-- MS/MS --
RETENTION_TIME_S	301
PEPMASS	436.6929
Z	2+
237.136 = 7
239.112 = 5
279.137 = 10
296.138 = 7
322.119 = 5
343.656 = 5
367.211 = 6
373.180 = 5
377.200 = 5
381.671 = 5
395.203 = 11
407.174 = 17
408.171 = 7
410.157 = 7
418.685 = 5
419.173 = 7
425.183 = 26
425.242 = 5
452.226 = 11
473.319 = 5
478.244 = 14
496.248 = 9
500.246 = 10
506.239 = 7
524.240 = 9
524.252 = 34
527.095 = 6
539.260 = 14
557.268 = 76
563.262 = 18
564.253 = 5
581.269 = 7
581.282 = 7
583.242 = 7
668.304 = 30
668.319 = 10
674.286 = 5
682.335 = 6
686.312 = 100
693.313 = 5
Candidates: {"GEEGTHVGS": "85%"}
PTMs: none
Error: +4.7 ppm
Intensity explained: 50%
Bonds covered: 3 of 8
Protein's organism: Mus musculus
Residues the ladder does not order: G1-E2, T5-S9
Ion assignments: y7+ 686.312 | y6+ 557.268 | y7-H2O+ 668.304 | y6-H2O+ 539.260 | GTHV internal 395.203 | y6++ 279.137 | y5+ 500.246 | HV internal 237.136 | TH internal 239.112 | y7++ 343.656

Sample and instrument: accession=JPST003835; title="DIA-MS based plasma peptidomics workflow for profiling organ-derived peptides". Taxon: Mus musculus. Sample details: material: liver; extract: endogenous peptide extract. Digestion protocol: none (no protease). Run on timsTOF HT.